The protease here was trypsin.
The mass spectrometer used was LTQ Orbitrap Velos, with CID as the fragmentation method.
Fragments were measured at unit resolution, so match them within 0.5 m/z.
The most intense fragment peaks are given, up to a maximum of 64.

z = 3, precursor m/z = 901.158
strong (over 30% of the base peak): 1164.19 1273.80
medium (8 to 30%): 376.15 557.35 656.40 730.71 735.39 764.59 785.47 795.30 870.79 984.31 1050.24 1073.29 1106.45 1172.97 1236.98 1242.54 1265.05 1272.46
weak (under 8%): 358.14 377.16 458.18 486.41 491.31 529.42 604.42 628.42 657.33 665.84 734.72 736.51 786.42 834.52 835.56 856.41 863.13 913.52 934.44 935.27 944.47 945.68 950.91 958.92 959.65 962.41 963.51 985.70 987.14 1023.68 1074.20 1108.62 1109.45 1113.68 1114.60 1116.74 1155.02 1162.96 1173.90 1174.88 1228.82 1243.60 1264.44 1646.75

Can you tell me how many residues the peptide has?
It has 19 residues.

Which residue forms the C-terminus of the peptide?
Lysine, K.

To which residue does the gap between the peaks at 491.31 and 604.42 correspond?
Observed difference: 113.11. Matching residue: leucine or isoleucine (L/I). Residue mass: 113.08.

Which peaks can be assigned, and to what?
y1 +K[+229.1629] (376.15), y2 +D (491.31), y3 +I (604.42), y4 +M (735.39), y5 +V (834.52), y9++ (665.84), y10++ +E (730.71), y11++ +E (795.30), y15++ (1023.68), y16++ +V (1073.29), y17++ +A (1108.62), y18++ +Q (1172.97), b1 +[+229.1629]-Q (358.14), b2 +Q (486.41), b3 +A (557.35), b4 +V (656.40), b5 +E (785.47), b6 +Q (913.52), b8 +AE (1113.68), b9 +E (1242.54), b11++ +ER (764.59), b13++ +LV (870.79), b14++ +Q (934.44), b15++ +V (984.31), b17++ +MI (1106.45), y6-H2O (944.47), a3 (529.42), a4 (628.42), y1 M+1 (377.16), y4 M+1 (736.51), b5 M+1 (786.42), b8 M+1 (1114.60), b9 M+1 (1243.60)

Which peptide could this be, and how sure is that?
1. [+229.1629]-QQAVEQAEEERLVQVMIDK[+229.1629], probability 99%

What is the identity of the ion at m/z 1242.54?
The peak at m/z 1242.54 is b9: the first 9 residues (QQAVEQAEE), charge 1+.

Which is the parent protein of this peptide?
Meiosis-specific nuclear structural protein 1 (PECAL_5P12100, A0A8J2SUI9), residues 232 to 250.